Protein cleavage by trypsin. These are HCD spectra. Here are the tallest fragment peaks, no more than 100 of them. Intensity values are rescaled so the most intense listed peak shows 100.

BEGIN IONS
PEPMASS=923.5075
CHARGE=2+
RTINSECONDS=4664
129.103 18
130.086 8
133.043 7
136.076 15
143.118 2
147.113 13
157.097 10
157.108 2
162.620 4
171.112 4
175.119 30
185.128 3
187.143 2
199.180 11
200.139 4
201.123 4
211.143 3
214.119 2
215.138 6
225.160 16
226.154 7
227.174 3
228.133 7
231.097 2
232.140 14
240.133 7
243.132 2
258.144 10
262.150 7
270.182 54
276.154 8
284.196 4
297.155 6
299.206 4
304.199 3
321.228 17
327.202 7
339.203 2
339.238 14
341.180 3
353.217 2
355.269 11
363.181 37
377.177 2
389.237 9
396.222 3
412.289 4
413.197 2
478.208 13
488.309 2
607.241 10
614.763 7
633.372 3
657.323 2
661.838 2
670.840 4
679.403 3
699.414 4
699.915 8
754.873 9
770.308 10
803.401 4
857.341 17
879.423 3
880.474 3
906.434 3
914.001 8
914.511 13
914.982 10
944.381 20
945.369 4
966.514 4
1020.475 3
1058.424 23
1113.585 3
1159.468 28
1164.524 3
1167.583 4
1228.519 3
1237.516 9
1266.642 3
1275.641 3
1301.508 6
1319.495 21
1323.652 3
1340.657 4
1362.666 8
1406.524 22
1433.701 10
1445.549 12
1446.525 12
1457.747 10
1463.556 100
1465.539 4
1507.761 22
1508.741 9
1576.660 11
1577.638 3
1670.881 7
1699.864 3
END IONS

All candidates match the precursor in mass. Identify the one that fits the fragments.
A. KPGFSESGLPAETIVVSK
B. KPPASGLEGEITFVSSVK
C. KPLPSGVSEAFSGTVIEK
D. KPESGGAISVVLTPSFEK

Select C (KPLPSGVSEAFSGTVIEK). Match counts for b and y ions: 3 for A, 3 for B, 15 for C and 4 for D.

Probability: 0.99
Identified fragments:
147.113: y1+
276.154: y2+
389.237: y3+
488.309: y4+
880.474: y8+
1167.583: y11+
1266.642: y12+
1323.652: y13+
1507.761: y15+
226.154: b2+
339.238: b3+
679.403: b7+
966.514: b10+
1113.585: b11+
1457.747: b15+
1699.864: b17+
129.103: y1-H2O+
130.086: y1-NH3+
258.144: y2-H2O+
321.228: b3-H2O+
1340.657: b14-H2O+
670.840: b14-H2O++
914.511: parent-H2O++
914.982: parent-NH3++
Probably co-isolated: VGLIGSC[Carbamidomethyl]TNSSYEDMGR/2 at m/z 923.41, with b2+ 157.097, y1+ 175.119, y2+ 232.140, b3+ 270.182, y3+ 363.181, y4+ 478.208, y6+ 770.308, y7+ 857.341, y10+ 1159.468, y11+ 1319.495, y12+ 1406.524